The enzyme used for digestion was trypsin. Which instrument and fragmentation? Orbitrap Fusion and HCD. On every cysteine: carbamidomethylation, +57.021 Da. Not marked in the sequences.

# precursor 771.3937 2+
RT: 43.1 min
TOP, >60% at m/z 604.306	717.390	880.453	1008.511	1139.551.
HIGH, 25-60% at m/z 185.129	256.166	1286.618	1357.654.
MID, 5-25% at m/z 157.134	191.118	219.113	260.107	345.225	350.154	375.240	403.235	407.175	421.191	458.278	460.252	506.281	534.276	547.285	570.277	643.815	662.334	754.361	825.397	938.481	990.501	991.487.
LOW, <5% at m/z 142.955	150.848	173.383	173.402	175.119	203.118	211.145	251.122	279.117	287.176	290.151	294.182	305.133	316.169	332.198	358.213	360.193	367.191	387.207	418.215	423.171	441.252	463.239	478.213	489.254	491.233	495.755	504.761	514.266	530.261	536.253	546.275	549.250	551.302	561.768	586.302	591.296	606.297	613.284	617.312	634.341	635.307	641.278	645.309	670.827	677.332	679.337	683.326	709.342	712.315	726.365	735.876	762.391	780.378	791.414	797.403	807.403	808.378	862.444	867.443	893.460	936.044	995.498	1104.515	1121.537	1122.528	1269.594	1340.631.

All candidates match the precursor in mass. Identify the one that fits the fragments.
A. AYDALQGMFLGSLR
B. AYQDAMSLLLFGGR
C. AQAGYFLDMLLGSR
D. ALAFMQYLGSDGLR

Final answer: D, ALAFMQYLGSDGLR. Count the b and y ions that match: 5 for A, 2 for B, 4 for C and 24 for D.

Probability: 99%
Peak identities:
175.119 → y1 +R
345.225 → y3 +GL
460.252 → y4 +D
547.285 → y5 +S
604.306 → y6 +G
717.390 → y7 +L
880.453 → y8 +Y
1008.511 → y9 +Q
504.761 → y9++
1139.551 → y10 +M
570.277 → y10++
1286.618 → y11 +F
643.815 → y11++
1357.654 → y12 +A
679.337 → y12++
735.876 → y13++ +L
185.129 → b2 +AL
256.166 → b3 +A
403.235 → b4 +F
534.276 → b5 +M
662.334 → b6 +Q
825.397 → b7 +Y
938.481 → b8 +L
995.498 → b9 +G
530.261 → y5-NH3
862.444 → y8-H2O
990.501 → y9-H2O
991.487 → y9-NH3
495.755 → y9-H2O++
1121.537 → y10-H2O
1122.528 → y10-NH3
561.768 → y10-NH3++
1269.594 → y11-NH3
635.307 → y11-NH3++
1340.631 → y12-NH3
670.827 → y12-NH3++
645.309 → b6-NH3
808.378 → b7-NH3
157.134 → a2
375.240 → a4
506.281 → a5
634.341 → a6
797.403 → a7
762.391 → p-H2O++
191.118 → int. AF-CO
219.113 → int. AF
251.122 → int. FM-CO
260.107 → int. MQ
279.117 → int. FM
332.198 → int. LAF
350.154 → int. AFM
407.175 → int. FMQ
423.171 → int. MQY
463.239 → int. LAFM
478.213 → int. AFMQ
536.253 → int. MQYL